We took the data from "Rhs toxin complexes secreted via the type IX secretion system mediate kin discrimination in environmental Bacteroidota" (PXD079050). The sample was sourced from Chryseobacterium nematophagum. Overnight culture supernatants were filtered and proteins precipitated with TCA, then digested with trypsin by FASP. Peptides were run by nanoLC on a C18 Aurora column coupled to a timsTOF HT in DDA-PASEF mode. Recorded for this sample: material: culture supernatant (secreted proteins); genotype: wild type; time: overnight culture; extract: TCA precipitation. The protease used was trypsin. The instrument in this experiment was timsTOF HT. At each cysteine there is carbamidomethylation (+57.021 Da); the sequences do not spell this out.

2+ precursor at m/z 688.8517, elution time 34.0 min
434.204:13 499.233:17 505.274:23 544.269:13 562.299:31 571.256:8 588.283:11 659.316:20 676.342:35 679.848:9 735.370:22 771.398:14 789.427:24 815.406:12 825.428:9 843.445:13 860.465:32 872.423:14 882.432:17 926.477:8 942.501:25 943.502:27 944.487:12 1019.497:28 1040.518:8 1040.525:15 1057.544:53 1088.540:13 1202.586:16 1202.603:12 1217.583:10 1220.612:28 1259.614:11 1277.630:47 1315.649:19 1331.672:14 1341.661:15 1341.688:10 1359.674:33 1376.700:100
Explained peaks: 505.274 y4, 562.299 y5, 676.342 y6, 789.427 y7, 860.465 y8, 943.502 y9, 1057.544 y10, 1220.612 y11, 1277.630 y12, 434.204 b4, 588.283 b6, 815.406 b8, 872.423 b9, 659.316 y6-17, 843.445 y8-17, 926.477 y9-17, 1040.518 y10-17, 1202.603 y11-18, 1259.614 y12-18, 499.233 b5-18, 571.256 b6-17, 679.848 parent-18^2, 1376.700 parent
Putative peptide: VGYNT(-18.01)AINGPFNK (very likely)
Modifications: dehydration on T5
Theoretical neutral mass: 1375.6884 Da
Explained intensity: 66%
Cleavages seen: 9 of 12
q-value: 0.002
Measured neutral mass: 1375.689 Da